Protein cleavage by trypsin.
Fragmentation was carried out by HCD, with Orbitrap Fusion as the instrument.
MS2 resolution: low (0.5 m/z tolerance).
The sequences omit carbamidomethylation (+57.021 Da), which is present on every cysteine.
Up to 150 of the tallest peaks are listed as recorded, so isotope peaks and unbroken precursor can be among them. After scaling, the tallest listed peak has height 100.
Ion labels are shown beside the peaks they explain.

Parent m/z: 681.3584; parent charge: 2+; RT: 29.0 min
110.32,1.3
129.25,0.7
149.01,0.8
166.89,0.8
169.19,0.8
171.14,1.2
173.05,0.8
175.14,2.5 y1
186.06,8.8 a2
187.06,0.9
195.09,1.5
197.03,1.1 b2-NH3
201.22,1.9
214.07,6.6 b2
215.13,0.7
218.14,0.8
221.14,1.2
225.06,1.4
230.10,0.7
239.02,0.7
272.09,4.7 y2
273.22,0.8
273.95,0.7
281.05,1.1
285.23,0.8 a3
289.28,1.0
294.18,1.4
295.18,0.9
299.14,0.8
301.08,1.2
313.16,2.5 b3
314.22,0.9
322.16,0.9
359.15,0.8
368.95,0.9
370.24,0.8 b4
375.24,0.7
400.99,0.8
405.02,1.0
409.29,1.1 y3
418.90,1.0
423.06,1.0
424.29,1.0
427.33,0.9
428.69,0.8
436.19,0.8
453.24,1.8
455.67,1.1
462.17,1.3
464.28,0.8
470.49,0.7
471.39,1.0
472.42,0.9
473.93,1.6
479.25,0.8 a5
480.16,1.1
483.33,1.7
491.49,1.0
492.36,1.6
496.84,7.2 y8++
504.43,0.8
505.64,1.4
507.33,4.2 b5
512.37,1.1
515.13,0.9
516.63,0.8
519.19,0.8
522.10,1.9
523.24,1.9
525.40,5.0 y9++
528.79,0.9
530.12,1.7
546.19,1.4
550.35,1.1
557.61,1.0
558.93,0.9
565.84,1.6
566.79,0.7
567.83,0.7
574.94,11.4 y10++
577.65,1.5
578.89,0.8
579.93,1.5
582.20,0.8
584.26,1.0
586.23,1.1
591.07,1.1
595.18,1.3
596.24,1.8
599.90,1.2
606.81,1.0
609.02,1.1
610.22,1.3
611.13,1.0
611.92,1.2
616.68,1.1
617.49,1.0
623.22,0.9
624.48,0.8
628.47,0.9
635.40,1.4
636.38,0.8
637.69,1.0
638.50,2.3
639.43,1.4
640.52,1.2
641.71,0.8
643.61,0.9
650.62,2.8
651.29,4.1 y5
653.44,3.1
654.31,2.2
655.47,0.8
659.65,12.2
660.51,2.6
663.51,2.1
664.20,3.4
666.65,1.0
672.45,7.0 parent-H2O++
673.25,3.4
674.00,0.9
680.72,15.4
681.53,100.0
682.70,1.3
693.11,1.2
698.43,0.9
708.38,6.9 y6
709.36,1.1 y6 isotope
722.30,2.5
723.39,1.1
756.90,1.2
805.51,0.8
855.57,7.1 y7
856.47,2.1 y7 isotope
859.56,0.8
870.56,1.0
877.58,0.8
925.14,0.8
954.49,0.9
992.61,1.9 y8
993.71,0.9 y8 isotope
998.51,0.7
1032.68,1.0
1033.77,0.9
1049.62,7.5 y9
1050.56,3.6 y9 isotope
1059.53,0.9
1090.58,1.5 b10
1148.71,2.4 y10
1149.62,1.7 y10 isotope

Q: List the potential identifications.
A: NVVGHFGELHPR
Certainty: 0.99

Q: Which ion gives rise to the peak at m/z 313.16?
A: That peak, m/z 313.16, is b3: the first 3 residues (NVV), charge 1+.

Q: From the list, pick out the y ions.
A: y1, y2, y3, y5, y6, y7, y8, y9 and y10.

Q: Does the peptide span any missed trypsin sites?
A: Zero.